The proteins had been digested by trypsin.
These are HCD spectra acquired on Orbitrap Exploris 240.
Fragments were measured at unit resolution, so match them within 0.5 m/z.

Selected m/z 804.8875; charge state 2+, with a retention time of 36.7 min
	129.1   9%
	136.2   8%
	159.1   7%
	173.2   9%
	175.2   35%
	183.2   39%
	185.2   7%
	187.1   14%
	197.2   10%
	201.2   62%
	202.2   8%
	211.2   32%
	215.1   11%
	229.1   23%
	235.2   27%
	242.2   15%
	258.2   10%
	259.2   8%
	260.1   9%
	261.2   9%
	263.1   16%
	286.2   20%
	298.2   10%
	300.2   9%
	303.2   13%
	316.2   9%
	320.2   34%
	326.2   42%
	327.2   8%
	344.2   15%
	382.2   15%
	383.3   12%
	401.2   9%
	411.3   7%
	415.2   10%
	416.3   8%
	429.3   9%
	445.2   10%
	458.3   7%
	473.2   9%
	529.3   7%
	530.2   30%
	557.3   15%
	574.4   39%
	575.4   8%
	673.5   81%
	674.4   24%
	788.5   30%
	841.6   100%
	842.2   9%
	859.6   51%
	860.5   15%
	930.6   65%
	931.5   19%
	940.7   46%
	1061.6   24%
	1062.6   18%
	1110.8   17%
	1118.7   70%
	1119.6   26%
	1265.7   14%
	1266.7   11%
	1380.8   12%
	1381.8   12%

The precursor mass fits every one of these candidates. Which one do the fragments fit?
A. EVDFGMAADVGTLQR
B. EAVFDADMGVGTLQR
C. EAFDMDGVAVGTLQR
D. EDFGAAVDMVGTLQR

Select A (EVDFGMAADVGTLQR). Matched fragment ions of the b and y series: 14 for A, 7 for B, 6 for C and 5 for D.

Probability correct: 0.99
Assigned peaks: 673.5 y6 | 1118.7 y11 | 930.6 y9 | 201.2 a2 | 859.6 y8 | 326.2 b3-H2O | 574.4 y5 | 175.2 y1 | 211.2 b2-H2O | 788.5 y7 | 530.2 b5-H2O | 1119.6 y11 M+1 | 1061.6 y10 | 674.4 y6 M+1 | 229.1 b2 | 286.2 y2-NH3 | 931.5 y9 M+1 | 1062.6 y10 M+1 | 344.2 b3 | 860.5 y8 M+1 | 1265.7 y12 | 303.2 y2 | 1381.8 y13 M+1 | 1380.8 y13 | 1266.7 y12 M+1 | 473.2 b4-H2O | 316.2 a3 | 575.4 y5 M+1 | 416.3 y3 | 411.3 b8++